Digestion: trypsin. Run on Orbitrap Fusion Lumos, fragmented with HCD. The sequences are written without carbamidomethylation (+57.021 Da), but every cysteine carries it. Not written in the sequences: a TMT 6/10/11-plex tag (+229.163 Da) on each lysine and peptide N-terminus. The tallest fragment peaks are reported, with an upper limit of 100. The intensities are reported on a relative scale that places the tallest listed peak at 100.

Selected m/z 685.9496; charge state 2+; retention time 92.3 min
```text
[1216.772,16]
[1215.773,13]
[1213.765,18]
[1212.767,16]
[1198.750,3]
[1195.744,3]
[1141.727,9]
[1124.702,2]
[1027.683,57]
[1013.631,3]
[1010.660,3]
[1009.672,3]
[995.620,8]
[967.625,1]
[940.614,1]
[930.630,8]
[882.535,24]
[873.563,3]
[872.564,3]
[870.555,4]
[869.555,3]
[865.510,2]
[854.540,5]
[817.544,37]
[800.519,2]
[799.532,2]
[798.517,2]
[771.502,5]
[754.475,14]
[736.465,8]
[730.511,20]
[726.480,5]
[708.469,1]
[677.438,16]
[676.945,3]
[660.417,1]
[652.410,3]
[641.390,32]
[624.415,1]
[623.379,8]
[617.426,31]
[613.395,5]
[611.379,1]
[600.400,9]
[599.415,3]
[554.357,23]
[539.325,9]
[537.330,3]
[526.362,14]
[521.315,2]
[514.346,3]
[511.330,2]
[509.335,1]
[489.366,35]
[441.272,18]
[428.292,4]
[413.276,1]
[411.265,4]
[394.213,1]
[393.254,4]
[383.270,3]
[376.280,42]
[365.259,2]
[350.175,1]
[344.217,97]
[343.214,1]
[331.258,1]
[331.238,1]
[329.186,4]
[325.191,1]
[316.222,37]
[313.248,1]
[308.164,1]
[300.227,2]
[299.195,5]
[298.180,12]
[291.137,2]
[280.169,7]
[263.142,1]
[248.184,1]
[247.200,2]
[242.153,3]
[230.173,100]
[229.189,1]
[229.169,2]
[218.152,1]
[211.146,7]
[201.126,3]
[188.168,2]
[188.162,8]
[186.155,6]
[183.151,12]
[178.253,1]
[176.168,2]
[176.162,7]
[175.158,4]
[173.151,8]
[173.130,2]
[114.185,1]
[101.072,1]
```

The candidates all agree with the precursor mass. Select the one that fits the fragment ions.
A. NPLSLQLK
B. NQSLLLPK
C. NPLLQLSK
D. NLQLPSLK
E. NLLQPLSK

It's A: NPLSLQLK.

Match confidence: 0.99
Fragment ions:
imm. Q 101.07
int LS-CO 173.13
int PL-CO 183.15
int LS 201.13
int PL 211.15
tag ion 230.17
int LQ 242.15
int PLS-H2O 280.17
int PLS 298.18
a1 316.22
int SLQ 329.19
b1 344.22
y1 376.28
int PLSL 411.27
a2 413.28
b2 441.27
y2 489.37
y7^2+ 514.35
a3 526.36
b3-NH3 537.33
int PLSLQ 539.33
b3 554.36
y3-H2O 599.42
y3-NH3 600.40
a4 613.40
y3 617.43
b4-H2O 623.38
b4 641.39
int PLSLQL 652.41
precursor-H2O^2+ 676.95
precursor-NH3^2+ 677.44
a5 726.48
y4 730.51
b5-H2O 736.47
b5 754.48
y5-H2O 799.53
y5-NH3 800.52
y5 817.54
a6 854.54
b6-NH3 865.51
b6 882.54
y6 930.63
a7 967.63
b7 995.62
y7-H2O 1009.67
y7-NH3 1010.66
y7 1027.68